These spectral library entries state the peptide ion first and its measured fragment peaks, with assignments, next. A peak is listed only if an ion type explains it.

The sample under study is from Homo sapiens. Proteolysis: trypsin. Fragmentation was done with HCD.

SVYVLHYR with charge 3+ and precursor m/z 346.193
159.114,100.00 a2+
588.329,78.32 y4+
136.077,64.70 Y immonium
235.145,56.88 VY-CO internal
475.244,33.52 y3+
687.398,20.19 y5+
338.184,19.25 y2+
238.126,18.04 y3++
263.141,16.88 VY internal
110.072,16.69 H immonium
175.120,15.05 y1+
294.668,14.42 y4++
251.152,13.65 LH internal
187.109,8.37 b2+
344.203,7.17 y5++
425.736,7.10 y6++
571.302,4.64 y4-NH3+
458.218,3.64 y3-NH3+
321.158,3.49 y2-NH3+
223.157,2.84 LH-CO internal
417.221,2.30 y6-NH3++
414.215,1.34 LHY internal
850.461,1.28 y6+
301.132,1.09 HY internal
158.094,1.04 y1-NH3+
Assignment confidence: 0.99

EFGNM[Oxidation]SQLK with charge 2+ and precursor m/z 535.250
249.123,100.00 a2+
475.286,60.81 y4+
147.113,53.62 y1+
277.117,51.95 b2+
120.081,47.06 F immonium
577.206,45.55 b5-H2O+
622.322,32.85 y5+
259.107,32.39 b2-H2O+
260.197,31.46 y2+
397.196,26.75 y7++
129.102,19.29 y1-H2O+
470.730,16.79 y8++
526.251,16.47 precursor-H2O++
388.684,16.23 y7-NH3++
130.086,14.74 y1-NH3+
736.370,14.50 y6+
430.171,14.14 b4-H2O+
729.388,12.44 y7-CH4SO+
905.389,11.65 b8-H2O+
776.365,11.28 y7-NH3+
371.228,5.02 y3-NH3+
388.256,4.84 y3+
368.684,4.34 y6++
Assignment confidence: 0.99

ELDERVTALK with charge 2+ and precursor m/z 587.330
147.113,100.00 y1+
914.460,86.50 b8+
1027.542,69.12 b9+
578.322,67.00 precursor-H2O++
129.102,48.39 y1-H2O+
130.086,47.65 y1-NH3+
215.139,45.71 a2+
260.197,45.48 y2+
408.751,35.88 y7++
931.520,30.65 y8+
999.549,27.58 a9+
522.807,24.52 y9++
896.461,18.03 b8-H2O+
843.415,15.98 b7+
886.468,14.76 a8+
331.236,13.42 y3+
243.136,11.74 b2+
1009.521,11.69 b9-H2O+
816.504,10.39 y7+
422.216,9.81 b7++
1044.604,9.57 y9+
102.054,9.53 a1+
825.414,7.30 b7-H2O+
225.124,7.16 b2-H2O+
201.123,6.83 VT internal
448.728,6.73 b8-H2O++
413.211,6.47 b7-H2O++
242.187,6.28 y2-H2O+
815.423,6.05 a7+
643.307,5.81 b5+
742.384,5.81 b6+
724.361,5.69 b6-H2O+
229.118,5.37 LD internal
687.454,5.31 y6+
432.281,5.23 y4+
340.151,4.80 b3-H2O+
469.194,4.68 b4-H2O+
625.302,3.65 b5-H2O+
Assignment confidence: 0.99

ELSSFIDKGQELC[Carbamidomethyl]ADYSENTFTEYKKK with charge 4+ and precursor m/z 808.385
215.139,100.00 a2+
129.102,84.45 y1-H2O+
136.076,35.79 Y immonium
347.102,29.35 C[Carbamidomethyl]AD internal
1374.690,23.95 y11+
243.133,21.90 b2+
566.367,20.12 y4+
133.043,19.99 C(cam) immonium
943.525,19.99 y7+
862.413,19.02 y14++
275.207,18.39 y2+
796.461,17.89 y6+
225.123,17.30 b2-H2O+
403.303,17.13 y3+
942.432,16.99 y15++
769.381,16.68 y12++
312.155,15.65 b3-H2O+
363.167,14.66 NTF internal
1158.627,14.44 y9+
1287.661,13.20 y10+
120.080,12.72 F immonium
147.113,12.45 y1+
1044.579,12.21 y8+
1652.788,9.79 y13+
Assignment confidence: 0.99